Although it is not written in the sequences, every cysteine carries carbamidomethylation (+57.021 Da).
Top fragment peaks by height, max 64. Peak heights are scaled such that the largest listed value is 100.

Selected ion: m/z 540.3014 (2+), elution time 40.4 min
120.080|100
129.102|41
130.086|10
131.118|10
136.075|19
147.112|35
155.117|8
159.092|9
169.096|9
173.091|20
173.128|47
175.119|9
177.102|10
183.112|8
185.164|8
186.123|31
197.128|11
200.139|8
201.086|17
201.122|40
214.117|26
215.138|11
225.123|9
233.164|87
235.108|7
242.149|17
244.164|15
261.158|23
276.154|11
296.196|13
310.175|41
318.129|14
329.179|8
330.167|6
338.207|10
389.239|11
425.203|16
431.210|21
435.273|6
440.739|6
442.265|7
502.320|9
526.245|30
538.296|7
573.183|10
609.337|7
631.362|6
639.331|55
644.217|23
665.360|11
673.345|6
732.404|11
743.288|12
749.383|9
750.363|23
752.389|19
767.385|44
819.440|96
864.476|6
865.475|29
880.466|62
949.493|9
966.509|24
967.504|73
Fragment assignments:
120.080	immonium F
819.440	y7
233.164	a2
129.102	y1-H2O
147.112	y1
966.509	y8
261.158	b2
431.210	internal STEL
318.129	internal STE
276.154	y2
389.239	y3
732.404	y6
130.086	y1-NH3
502.320	y4
631.362	y5
673.345	b6-H2O
Sequences that fit:
  LFSTELIEK [very high]
Modifications: none
Formula: C50H82N10O16
Calculated monoisotopic mass: 1078.5910 Da
Matched intensity: 36%
Bonds covered: 8 of 8
Order taken from the database: none

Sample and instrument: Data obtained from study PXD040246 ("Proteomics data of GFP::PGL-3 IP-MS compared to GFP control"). The specimen is from Caenorhabditis elegans. Conditions of this sample: material: embryos; treatment: heat stress (26 °C); extract: GFP-Trap immunoprecipitation. The digesting enzyme was trypsin. MS instrument: Orbitrap Exploris 480 | fragmentation: HCD.